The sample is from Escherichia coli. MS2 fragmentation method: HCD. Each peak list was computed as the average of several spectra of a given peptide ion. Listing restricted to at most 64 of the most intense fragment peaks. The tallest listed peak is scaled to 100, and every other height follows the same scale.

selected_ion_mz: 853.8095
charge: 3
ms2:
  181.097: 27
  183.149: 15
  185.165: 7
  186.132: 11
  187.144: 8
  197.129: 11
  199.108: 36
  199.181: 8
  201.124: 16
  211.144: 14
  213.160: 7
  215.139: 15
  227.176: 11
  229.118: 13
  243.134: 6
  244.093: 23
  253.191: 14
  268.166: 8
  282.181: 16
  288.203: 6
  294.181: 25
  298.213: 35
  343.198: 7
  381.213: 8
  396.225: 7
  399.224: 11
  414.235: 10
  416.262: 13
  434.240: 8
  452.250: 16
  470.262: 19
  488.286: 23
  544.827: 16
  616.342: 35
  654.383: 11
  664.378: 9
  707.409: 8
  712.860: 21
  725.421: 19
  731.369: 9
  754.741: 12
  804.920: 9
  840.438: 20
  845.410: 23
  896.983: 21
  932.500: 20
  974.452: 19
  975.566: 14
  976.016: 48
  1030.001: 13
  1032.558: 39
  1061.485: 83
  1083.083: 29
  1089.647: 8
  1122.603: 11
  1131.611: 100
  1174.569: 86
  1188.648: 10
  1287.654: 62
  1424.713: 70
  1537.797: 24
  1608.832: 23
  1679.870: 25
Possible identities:
* ALLPTLSAIAALHLLSENDAEQLR, probability 99%
Modifications: none
Theoretical neutral mass: 2558.4068 Da
Bond coverage: 19 of 23
Order taken from the database: A1-L3, A20-E21, L23-R24
Peak assignments:
  181.097 PT-H2O internal
  183.149 LP-CO internal
  187.144 TL-CO internal
  197.129 TL-H2O internal
  199.108 PT internal
  199.181 LL-CO internal
  201.124 LS internal
  211.144 LP internal
  215.139 TL internal
  227.176 LL internal
  244.093 EN internal
  288.203 y2
  298.213 b3
  343.198 SAIA internal
  399.224 PTLS internal
  416.262 y3
  470.262 PTLSA internal
  616.342 y5
  712.860 y12++
  731.369 y6
  754.741 y21+++
  804.920 y14++
  840.438 y15++
  845.410 y7
  896.983 y16++
  932.500 y17++
  974.452 y8
  976.016 y18++
  1032.558 y19++
  1061.485 y9
  1083.083 y20++
  1122.603 y21-H2O++
  1131.611 y21++
  1174.569 y10
  1287.654 y11
  1424.713 y12
  1537.797 y13
  1608.832 y14
  1679.870 y15